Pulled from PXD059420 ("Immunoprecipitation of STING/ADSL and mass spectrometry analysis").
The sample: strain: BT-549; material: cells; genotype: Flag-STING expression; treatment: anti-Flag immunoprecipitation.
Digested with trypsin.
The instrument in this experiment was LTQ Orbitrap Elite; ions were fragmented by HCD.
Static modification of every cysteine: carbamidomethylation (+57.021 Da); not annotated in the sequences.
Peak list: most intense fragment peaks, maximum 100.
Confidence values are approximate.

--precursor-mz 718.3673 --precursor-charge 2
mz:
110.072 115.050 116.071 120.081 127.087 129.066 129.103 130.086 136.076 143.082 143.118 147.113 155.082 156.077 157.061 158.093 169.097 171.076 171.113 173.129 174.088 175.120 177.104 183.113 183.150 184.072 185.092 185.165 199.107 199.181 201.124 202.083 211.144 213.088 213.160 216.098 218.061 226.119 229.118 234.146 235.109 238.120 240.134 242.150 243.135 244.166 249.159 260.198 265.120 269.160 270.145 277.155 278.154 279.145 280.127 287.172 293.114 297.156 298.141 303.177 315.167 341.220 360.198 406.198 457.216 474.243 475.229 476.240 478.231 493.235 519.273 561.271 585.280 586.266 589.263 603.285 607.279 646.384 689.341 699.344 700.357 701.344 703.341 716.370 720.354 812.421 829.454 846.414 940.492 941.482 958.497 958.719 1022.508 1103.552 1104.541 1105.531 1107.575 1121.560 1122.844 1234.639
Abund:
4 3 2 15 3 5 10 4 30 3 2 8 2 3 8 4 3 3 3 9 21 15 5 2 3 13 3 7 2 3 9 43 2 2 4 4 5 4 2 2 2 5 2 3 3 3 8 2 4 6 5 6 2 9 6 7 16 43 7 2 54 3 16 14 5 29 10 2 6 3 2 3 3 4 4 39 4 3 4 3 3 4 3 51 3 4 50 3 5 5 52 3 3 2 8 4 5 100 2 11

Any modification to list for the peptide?
No, none.

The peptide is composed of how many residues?
Number of residues: 12.

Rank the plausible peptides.
NSIYELLENGQR [confident, 99%]

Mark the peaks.
y1 at 175.120; y2 at 303.177; y3 at 360.198; y4 at 474.243; y5 at 603.285; y6 at 716.370; y7 at 829.454; y8 at 958.497; y9 at 1121.560; y10 at 1234.639; b2 at 202.083; b3 at 315.167; b4 at 478.231; b5 at 607.279; b6 at 720.354; y1-NH3 at 158.093; y4-NH3 at 457.216; y5-H2O at 585.280; y6-NH3 at 699.344; y7-NH3 at 812.421; y8-H2O at 940.492; y9-H2O at 1103.552; y9-NH3 at 1104.541; b2-H2O at 184.072; b3-H2O at 297.156; b3-NH3 at 298.141; b5-H2O at 589.263; a2 at 174.088; a3 at 287.172; int SI-CO at 173.129; int SI-H2O at 183.113; int SI at 201.124; int EL at 243.135; int IY-CO at 249.159; int YE-CO at 265.120; int IY at 277.155; int YE at 293.114; int IYE at 406.198; imm. Y at 136.076

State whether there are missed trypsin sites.
Missed cleavages: none.

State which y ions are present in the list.
y1, y2, y3, y4, y5, y6, y7, y8, y9 and y10.

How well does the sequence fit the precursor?
The expected m/z is 718.3624, making the error +6.8 ppm.